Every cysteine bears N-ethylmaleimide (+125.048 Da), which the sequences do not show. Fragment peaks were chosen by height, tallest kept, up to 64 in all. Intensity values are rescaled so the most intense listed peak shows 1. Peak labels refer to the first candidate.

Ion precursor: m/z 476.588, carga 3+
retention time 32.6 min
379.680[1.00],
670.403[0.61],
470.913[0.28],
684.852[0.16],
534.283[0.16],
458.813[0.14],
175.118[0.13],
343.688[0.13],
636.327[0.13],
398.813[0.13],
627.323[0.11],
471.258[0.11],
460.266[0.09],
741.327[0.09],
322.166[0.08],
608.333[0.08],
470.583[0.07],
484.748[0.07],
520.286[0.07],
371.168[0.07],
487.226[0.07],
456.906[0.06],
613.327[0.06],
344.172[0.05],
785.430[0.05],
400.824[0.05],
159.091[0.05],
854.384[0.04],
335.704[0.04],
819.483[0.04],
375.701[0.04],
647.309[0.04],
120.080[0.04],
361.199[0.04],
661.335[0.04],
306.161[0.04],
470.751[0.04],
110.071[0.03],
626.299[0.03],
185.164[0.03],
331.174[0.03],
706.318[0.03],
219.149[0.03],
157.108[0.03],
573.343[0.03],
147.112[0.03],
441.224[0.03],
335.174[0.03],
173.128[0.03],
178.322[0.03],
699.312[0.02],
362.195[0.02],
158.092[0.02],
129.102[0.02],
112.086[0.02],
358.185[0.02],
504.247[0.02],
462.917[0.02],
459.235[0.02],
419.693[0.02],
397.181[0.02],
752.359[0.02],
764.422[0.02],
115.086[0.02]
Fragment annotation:
y1 +R: 175.118
y2 +W: 361.199
y3 +V: 460.266
y5 +PI: 670.403
y5^2: 335.704
y6 +D: 785.430
y11^2: 636.327
b4: 358.185
b5 +E: 487.226
b6^2 +R: 322.166
b7^2 +D: 379.680
b9^2 +PI: 484.748
b10^2 +V: 534.283
b11^2 +W: 627.323
y1-H2O: 157.108
y1-NH3: 158.092
y2-NH3: 344.172
b6-NH3: 626.299
b7-NH3: 741.327
b7-NH3^2: 371.168
b8-NH3^2: 419.693
prec-H2O^3: 470.583
prec-NH3^3: 470.913
Imm-R-NH3: 112.086
Imm-W: 159.091
Likeliest peptide: RGGSERDPIVWR - 99%
Modified residues: none; Chemical formula: C61H98N22O18; Calculated monoisotopic mass: 1426.7429 Da; Share of listed intensity explained: 64%; Precursor neutral mass: 1426.742 Da; Stretches of unproven order: G2-S4, P8-I9

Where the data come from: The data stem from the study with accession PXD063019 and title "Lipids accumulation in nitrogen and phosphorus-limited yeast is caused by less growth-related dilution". The study covers Yarrowia lipolytica and Rhodotorula toruloides. Sample conditions: strain: IFO0880; material: cells; method: label-free data-dependent acquisition, Orbitrap Fusion Lumos. Proteins were proteolysed with trypsin. MS2 fragmentation method: HCD.